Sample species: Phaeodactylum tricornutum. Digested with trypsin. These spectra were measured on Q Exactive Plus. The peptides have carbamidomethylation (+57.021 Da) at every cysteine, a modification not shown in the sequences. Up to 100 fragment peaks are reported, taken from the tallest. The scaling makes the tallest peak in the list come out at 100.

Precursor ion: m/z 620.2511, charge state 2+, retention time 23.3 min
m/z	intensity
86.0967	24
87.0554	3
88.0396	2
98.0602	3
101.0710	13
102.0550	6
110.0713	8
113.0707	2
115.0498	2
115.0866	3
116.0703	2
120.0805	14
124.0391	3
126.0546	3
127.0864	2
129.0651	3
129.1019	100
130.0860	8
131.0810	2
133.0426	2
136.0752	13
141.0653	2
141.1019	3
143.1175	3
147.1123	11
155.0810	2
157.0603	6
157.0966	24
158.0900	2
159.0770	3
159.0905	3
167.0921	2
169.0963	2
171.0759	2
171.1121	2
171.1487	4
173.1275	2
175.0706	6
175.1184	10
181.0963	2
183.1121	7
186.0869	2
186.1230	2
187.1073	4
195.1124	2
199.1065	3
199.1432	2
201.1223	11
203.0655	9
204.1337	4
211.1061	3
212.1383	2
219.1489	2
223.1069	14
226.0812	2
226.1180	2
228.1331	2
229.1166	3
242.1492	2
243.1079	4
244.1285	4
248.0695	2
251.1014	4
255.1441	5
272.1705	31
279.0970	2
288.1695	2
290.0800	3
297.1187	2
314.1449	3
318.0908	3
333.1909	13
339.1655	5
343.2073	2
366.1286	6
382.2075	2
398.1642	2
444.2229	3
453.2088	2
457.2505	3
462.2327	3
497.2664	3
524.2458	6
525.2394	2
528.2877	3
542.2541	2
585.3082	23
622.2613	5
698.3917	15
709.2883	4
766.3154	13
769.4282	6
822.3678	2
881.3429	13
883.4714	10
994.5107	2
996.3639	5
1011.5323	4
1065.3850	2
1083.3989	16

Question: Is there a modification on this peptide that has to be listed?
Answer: Negative.

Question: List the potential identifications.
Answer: GVSDDGSCEWK (99%)

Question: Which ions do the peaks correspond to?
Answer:
m/z 88.0396: immonium D
m/z 102.0550: immonium E
m/z 129.1019: a2
m/z 130.0860: y1-NH3
m/z 133.0426: immonium C(cam)
m/z 147.1123: y1
m/z 157.0966: b2
m/z 159.0905: immonium W
m/z 226.1180: b3-H2O
m/z 244.1285: b3
m/z 318.0908: SDD internal
m/z 333.1909: y2
m/z 444.2229: y3-H2O
m/z 462.2327: y3
m/z 622.2613: y4
m/z 709.2883: y5
m/z 766.3154: y6
m/z 881.3429: y7
m/z 996.3639: y8
m/z 1065.3850: y9-H2O
m/z 1083.3989: y9
Probable co-eluting peptide: EVQNALGANAPR (2+, m/z 620.33): y1 175.1184, b2 229.1166, y2 272.1705, y3 343.2073, y4 457.2505, y5 528.2877, b5 542.2541, y6 585.3082, y7 698.3917, y8 769.4282, y9 883.4714, y10 1011.5323